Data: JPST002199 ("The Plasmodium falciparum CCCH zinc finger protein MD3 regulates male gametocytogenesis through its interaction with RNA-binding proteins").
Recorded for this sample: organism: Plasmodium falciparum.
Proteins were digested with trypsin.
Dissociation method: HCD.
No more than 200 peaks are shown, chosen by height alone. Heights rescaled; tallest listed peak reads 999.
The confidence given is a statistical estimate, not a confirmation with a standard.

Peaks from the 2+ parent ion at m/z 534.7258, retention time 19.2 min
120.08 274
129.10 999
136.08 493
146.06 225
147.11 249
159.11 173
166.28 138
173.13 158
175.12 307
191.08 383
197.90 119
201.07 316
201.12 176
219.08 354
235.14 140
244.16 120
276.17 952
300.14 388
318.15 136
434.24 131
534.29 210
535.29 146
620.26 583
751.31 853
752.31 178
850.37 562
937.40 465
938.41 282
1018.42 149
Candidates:
  MSVMNDDTR [0.99]
Modifications: none | Monoisotopic mass: 1067.4376 Da | Backbone bonds with an ion: 6 of 8 | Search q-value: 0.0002 | Order not shown by the fragments: N5-D7
Fragment annotation: {"175.12": "y1 +R", "276.17": "y2 +T", "620.26": "y5 +NDD", "751.31": "y6 +M", "850.37": "y7 +V", "937.40": "y8 +S", "219.08": "b2 +MS", "318.15": "b3 +V", "201.07": "b2-18", "300.14": "b3-18", "191.08": "a2", "752.31": "y6+i", "938.41": "y8+i"}